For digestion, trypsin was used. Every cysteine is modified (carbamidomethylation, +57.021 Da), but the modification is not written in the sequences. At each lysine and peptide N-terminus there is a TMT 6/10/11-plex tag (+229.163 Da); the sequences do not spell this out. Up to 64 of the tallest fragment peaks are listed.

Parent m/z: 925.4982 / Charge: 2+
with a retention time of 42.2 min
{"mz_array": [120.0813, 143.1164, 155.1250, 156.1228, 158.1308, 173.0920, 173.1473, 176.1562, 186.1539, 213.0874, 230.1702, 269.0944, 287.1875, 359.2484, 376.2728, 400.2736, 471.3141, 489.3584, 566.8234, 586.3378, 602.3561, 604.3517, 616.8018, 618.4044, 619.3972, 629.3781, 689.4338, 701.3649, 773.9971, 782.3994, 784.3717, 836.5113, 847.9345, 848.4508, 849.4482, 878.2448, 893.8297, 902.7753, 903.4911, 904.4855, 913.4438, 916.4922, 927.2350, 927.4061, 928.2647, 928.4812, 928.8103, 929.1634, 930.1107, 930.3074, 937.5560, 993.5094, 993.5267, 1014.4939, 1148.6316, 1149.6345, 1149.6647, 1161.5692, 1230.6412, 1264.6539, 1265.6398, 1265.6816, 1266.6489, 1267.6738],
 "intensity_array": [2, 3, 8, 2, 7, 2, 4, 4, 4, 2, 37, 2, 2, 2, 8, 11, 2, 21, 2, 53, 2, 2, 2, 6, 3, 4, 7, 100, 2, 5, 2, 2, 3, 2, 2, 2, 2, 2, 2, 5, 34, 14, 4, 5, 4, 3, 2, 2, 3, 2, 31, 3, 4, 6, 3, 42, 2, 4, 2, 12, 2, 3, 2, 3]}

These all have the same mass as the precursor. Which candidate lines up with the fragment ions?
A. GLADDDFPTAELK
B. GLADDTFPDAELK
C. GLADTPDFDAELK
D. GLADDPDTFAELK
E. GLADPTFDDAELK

D - GLADDPDTFAELK.

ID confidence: 99%
Explained peaks:
- imm. F, 120.08
- internal-DP, 213.09
- intact tag, 230.17
- b1, 287.19
- y1-NH3, 359.25
- y1, 376.27
- b2, 400.27
- b3, 471.31
- y2, 489.36
- b4, 586.34
- y3, 618.40
- y4, 689.43
- b5, 701.36
- y12++, 782.40
- y5, 836.51
- b7, 913.44
- parent-H2O++, 916.49
- y6, 937.56
- b8, 1014.49
- y8, 1149.63
- b9, 1161.57
- y9, 1264.65